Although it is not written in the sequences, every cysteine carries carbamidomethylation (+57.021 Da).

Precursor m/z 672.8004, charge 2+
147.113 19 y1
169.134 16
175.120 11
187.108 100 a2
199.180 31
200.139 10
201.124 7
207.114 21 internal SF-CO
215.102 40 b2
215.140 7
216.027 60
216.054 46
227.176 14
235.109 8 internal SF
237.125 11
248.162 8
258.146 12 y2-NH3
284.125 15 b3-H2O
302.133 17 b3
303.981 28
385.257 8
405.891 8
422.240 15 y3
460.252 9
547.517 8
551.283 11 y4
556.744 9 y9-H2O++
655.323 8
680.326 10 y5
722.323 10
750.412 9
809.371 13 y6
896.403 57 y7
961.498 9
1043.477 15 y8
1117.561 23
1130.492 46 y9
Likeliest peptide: DVSFSEEEFQK
Match probability: 99%
Precursor mass error: -1.4 ppm
Matched intensity: 55%
Backbone bonds with an ion: 8 of 10

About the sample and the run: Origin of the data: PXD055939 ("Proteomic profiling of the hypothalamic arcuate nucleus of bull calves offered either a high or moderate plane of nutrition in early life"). The specimen is from Bos taurus. Conditions of this sample: material: hypothalamic arcuate nucleus. Digested with trypsin. Peptides were fragmented with HCD and the spectra were recorded on Q Exactive HF.